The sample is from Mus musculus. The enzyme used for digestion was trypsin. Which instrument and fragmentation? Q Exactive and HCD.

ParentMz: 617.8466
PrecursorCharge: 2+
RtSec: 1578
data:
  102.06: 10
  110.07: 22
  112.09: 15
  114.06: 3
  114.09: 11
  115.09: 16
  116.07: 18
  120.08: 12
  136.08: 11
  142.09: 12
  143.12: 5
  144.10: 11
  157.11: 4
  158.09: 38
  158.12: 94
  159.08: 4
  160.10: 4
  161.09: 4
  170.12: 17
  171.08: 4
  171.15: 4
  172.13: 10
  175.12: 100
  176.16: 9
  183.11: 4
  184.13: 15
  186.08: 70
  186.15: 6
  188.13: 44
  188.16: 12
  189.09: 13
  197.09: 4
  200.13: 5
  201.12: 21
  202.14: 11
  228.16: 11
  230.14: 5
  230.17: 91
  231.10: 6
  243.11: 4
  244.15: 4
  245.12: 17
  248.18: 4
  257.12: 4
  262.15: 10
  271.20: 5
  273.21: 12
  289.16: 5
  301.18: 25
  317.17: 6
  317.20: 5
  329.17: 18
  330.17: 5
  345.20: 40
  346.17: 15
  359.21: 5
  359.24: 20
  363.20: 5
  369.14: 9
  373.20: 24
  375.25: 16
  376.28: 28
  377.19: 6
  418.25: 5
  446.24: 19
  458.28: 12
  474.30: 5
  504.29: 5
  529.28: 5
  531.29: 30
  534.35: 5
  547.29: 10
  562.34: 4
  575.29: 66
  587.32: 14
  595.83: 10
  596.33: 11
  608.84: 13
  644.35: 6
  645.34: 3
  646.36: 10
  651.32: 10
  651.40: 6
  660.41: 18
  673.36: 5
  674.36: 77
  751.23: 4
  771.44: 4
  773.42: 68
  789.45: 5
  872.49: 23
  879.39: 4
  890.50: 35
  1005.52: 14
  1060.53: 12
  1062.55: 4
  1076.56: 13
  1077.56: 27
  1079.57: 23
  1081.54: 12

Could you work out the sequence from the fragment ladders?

At charge 2+, a precursor m/z of 617.8466 gives a neutral mass of 1233.679 Da.

The y series is read from the C-terminus and starts from water plus a proton (19.018):
y1 175.12: +156.10 = R
y2 262.15: +87.03 = S
y3 363.20: +101.05 = T
y(n) 660.41: +297.21 = a stretch of undetermined residues
y(n) 789.45: +129.04 = E
y(n) 890.50: +101.05 = T
Spacing between the final y ion and MH+: 344.19 = D with the terminal +229.16

Starting from a proton (1.007), the b series reads from the N-terminus:
b1 345.20: +344.19 = D with the terminal +229.16
b2 446.24: +101.04 = T
b3 575.29: +129.05 = E
b4 674.36: +99.07 = V
b5 773.42: +99.06 = V
b6 872.49: +99.07 = V
Beyond the last b ion, up to the whole peptide (MH+, less water): 344.19 = a stretch of undetermined residues

The spectrum is assigned to [TMT6plex]-DTEVVVTSR, calculated mass 1233.677 Da.

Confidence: 0.99
Identified fragments: 175.12 y1 | 262.15 y2 | 363.20 y3 | 660.41 y6 | 789.45 y7 | 890.50 y8 | 345.20 b1 | 446.24 b2 | 575.29 b3 | 674.36 b4 | 773.42 b5 | 872.49 b6 | 157.11 y1-H2O | 158.09 y1-NH3 | 245.12 y2-NH3 | 346.17 y3-NH3 | 771.44 y7-H2O | 317.20 a1 | 418.25 a2 | 547.29 a3 | 646.36 a4 | 608.84 precursor-H2O++ | 330.17 internal TEV | 102.06 E immonium | 112.09 R-NH3 immonium | 230.17 tag ion